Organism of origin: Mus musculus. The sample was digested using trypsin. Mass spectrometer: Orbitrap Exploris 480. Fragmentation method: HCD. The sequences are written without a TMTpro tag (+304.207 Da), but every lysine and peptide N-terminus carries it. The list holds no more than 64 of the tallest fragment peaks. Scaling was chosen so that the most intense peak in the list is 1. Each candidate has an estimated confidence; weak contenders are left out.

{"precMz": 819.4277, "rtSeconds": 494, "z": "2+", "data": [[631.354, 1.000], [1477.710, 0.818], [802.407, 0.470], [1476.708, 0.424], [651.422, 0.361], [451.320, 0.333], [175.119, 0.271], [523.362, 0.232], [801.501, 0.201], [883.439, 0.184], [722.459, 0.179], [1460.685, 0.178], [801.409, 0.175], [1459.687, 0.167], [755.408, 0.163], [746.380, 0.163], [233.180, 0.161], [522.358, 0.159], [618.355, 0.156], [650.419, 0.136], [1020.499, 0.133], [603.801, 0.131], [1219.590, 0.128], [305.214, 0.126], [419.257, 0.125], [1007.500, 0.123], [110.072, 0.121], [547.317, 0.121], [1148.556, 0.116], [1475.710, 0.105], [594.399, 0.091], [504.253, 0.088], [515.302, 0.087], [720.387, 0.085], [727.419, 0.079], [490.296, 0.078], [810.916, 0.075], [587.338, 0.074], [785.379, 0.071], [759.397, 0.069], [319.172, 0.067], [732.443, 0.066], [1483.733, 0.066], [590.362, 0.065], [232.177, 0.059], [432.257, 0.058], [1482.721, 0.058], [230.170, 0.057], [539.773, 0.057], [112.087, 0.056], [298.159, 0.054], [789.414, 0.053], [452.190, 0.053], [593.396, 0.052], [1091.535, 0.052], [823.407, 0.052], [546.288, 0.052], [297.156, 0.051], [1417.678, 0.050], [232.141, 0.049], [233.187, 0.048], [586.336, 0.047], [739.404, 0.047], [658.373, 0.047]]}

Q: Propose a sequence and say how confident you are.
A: NAGAHHDAQLSGR
Confidence: 99%
Runners-up: none

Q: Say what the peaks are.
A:
110.072: immonium H
112.087: immonium R-NH3
175.119: y1
232.141: y2
305.214: intact tag
319.172: y3
419.257: b1
432.257: y4
452.190: internal HDAQ
490.296: b2
504.253: b7++
539.773: b8++
547.317: b3
590.362: a4
603.801: b9++
618.355: b4
631.354: y6
727.419: a5
746.380: y7
755.408: b5
810.916: precursor-NH3++
883.439: y8
1007.500: b7
1020.499: y9
1091.535: y10
1148.556: y11
1219.590: y12

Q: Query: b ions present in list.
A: b1, b2, b3, b4, b5, b7, b8 and b9.